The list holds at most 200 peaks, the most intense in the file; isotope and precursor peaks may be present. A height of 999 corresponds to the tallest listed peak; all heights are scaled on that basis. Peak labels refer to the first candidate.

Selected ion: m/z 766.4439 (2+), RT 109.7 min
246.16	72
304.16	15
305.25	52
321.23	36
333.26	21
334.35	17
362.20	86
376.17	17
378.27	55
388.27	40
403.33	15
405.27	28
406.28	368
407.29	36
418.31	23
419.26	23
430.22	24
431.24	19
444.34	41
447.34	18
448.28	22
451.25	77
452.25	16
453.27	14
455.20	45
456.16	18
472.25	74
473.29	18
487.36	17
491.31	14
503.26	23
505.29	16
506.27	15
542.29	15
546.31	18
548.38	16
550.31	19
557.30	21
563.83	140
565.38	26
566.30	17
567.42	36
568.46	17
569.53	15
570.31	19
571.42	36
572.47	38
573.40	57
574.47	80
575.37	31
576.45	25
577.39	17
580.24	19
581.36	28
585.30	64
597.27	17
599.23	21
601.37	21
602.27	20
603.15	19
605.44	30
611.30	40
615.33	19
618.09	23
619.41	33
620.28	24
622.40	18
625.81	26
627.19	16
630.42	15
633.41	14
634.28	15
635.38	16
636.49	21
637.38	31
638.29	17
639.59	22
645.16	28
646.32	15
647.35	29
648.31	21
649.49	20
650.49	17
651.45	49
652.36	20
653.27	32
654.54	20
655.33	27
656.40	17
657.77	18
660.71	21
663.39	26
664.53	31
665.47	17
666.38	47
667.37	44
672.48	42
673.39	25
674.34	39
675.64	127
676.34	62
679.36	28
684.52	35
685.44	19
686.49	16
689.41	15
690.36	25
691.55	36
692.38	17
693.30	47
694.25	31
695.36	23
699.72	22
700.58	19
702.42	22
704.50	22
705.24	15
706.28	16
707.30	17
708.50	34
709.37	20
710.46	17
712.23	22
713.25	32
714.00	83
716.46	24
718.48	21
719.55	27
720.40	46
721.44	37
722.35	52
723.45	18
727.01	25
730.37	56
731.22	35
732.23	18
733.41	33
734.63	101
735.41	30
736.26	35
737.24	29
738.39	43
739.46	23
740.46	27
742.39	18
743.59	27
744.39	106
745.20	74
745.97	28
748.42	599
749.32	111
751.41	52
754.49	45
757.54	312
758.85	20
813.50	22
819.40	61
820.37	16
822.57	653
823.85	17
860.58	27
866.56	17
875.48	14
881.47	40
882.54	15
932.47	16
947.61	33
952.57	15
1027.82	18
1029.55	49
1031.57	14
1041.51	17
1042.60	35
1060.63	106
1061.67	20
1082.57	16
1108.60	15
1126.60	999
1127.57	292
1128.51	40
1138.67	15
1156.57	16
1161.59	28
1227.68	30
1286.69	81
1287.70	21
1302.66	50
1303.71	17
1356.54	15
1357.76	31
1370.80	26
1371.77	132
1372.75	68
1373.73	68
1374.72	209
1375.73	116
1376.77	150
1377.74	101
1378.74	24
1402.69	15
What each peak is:
246.16 → y2
378.27 → a1
406.28 → b1
407.29 → b1+i
455.20 → y4-NH3
456.16 → y4-NH3+i
472.25 → y4
473.29 → y4+i
503.26 → b2
563.83 → y10²⁺
572.47 → a3
585.30 → y5
655.33 → y6-NH3
757.54 → parent-H2O²⁺
819.40 → y7
820.37 → y7+i
860.58 → b5
947.61 → b6
1029.55 → y9
1042.60 → b7-H2O
1060.63 → b7
1061.67 → b7+i
1126.60 → y10
1127.57 → y10+i
1286.69 → b9
1287.70 → b9+i
1357.76 → b10
Proposed peptide: (tmtpro)-TPPLFSLPEAR
Probability correct: 0.99
Mods: a TMTpro tag on the N-terminus
Mass error: +0.1 ppm
Explained intensity: 31%
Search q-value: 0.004
Protein's organism: Homo sapiens
Observed mass: 1530.873 Da
Stretches of unproven order: P3-L4, P8-E9

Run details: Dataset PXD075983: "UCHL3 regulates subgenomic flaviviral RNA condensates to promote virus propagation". Species: Homo sapiens. Conditions of this sample: strain: HEK293; material: streptavidin pulldown of cell lysate; extract: biotinylated proteins (BASU proximity labelling, streptavidin enrichment); mixed conditions: ZIKV sfRNA-BoxB or control RNA motif, Zika virus or mock infection. Digestion was done with trypsin. For these measurements the instrument was Q Exactive HF and fragmentation was done by CID. MS2 resolution: low (0.5 m/z tolerance).